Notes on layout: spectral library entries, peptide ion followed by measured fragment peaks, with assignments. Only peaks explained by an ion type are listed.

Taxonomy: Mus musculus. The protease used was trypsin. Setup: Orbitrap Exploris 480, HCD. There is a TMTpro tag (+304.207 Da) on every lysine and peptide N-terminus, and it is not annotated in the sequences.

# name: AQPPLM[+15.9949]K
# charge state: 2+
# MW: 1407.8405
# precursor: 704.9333
# mass/charge;rel. int.;label
305.217;22;tag ion
348.259;15;a1+
376.254;54;b1+
404.753;3;y4++
421.280;9;y5-CH4SO++
451.323;16;y1+
453.280;14;y5++
455.236;5;int. PPLM[+15.9949]
476.319;14;a2+
504.314;81;b2+
534.360;18;y2-CH4SO+
598.359;8;y2+
601.368;5;b3+
647.445;5;y3-CH4SO+
672.933;49;p-CH4SO++
680.415;5;b4-H2O+
711.442;4;y3+
744.499;24;y4-CH4SO+
783.510;5;a5+
808.497;14;y4+
811.505;10;b5+
841.552;100;y5-CH4SO+
905.552;34;y5+
958.539;4;b6+
$$$$
Assignment confidence: 99%

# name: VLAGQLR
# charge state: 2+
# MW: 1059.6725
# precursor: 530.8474
# mass/charge;rel. int.;label
158.093;24;y1-NH3+
175.120;100;y1+
271.179;7;y2-NH3+
288.205;6;y2+
305.217;9;tag ion
399.236;9;y3-NH3+
404.285;19;b1+
416.264;11;y3+
517.372;26;b2+
527.296;5;y5-NH3+
544.324;5;y5+
617.434;13;a4+
645.430;76;b4+
657.409;10;y6+
773.489;15;b5+
$$$$
Assignment confidence: 90%